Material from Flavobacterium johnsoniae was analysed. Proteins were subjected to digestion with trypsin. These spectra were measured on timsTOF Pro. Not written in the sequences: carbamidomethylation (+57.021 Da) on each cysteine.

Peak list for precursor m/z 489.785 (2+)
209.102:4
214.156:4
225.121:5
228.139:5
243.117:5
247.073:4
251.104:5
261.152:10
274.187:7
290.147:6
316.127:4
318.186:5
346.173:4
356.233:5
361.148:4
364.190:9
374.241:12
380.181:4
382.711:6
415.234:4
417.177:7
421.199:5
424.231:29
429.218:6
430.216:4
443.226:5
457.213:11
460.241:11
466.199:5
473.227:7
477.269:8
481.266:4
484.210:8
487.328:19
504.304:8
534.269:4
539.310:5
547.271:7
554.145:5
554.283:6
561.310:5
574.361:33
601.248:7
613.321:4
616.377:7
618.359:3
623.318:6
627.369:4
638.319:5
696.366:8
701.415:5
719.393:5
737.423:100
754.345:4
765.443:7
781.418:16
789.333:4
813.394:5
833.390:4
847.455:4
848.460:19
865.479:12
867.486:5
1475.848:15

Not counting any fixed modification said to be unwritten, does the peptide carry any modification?
None to report.

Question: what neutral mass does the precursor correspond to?
By the relation M = (m/z − 1.00728) × 2, M is 977.555 Da.

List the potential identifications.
{"LQYSILNK": 0.99}

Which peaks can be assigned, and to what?
261.152: y2 +NK
374.241: y3 +L
487.328: y4 +I
574.361: y5 +S
737.423: y6 +Y
865.479: y7 +Q
356.233: y3-H2O
847.455: y7-H2O
848.460: y7-NH3
424.231: y7-H2O++
225.121: b2-NH3
214.156: a2
481.266: precursor-NH3++
251.104: YS internal
364.190: YSI internal
477.269: YSIL internal